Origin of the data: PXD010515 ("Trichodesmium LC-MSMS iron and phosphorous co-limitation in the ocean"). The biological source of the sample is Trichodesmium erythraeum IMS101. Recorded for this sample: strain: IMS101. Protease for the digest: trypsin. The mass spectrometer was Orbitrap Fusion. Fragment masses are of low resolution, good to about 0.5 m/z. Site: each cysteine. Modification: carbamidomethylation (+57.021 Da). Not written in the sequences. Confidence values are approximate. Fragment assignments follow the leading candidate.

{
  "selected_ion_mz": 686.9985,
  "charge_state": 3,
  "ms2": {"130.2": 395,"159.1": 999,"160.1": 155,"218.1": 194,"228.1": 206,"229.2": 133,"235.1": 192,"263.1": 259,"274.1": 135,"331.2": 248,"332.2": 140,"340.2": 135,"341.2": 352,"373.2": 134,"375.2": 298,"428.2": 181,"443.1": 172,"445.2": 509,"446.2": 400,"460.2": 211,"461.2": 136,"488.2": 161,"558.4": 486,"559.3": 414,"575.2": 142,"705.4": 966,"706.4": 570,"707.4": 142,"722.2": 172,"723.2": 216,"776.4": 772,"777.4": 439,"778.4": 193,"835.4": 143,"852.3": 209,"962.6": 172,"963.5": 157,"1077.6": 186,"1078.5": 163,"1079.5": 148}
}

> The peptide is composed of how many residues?
Number of residues: 17.

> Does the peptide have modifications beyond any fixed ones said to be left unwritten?
The answer is no.

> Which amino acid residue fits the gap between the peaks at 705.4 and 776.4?
Gap: 71.0 | Match: alanine (A) | Residue mass: 71.0

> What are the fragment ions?
218.1 is y(2) +AK; 331.2 is y(3) +L; 445.2 is y(4) +N; 558.4 is y(5) +I; 705.4 is y(6) +F; 776.4 is y(7) +A; 962.6 is y(8) +W; 1077.6 is y(9) +D; 263.1 is b(2) +FD; 428.2 is y(4)-NH3; 722.2 is b(6)-H2O; 723.2 is b(6)-NH3; 852.3 is b(7)-NH3; 235.1 is a(2); 159.1 is imm. W; 706.4 is y(6) 13C; 777.4 is y(7) 13C

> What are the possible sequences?
FDFNSEEIDWAFINLAK, 0.99